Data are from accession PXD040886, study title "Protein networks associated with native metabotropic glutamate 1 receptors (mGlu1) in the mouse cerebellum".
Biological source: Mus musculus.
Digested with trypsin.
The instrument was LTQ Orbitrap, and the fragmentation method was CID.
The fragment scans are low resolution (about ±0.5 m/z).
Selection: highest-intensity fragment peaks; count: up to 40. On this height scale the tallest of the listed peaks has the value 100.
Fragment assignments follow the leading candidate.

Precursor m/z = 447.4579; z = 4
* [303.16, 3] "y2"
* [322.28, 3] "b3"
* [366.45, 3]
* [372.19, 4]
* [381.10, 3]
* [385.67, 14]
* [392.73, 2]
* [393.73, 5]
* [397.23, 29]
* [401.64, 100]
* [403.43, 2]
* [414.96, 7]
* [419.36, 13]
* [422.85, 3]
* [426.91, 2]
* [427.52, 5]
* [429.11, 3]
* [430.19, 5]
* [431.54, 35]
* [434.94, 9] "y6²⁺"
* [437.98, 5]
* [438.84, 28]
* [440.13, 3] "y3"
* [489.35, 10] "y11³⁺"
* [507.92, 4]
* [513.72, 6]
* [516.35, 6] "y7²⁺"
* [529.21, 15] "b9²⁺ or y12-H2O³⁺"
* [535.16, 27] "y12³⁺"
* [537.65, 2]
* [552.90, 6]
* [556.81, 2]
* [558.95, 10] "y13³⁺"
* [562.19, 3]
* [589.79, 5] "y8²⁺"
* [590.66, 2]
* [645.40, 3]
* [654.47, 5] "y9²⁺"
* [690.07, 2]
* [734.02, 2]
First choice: LAHSAEM[Oxidation]YHYQHQR, probability 0.99
Share of listed intensity explained: 24% | Bonds covered: 9 of 13 | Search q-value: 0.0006 | Protein's organism: Mus musculus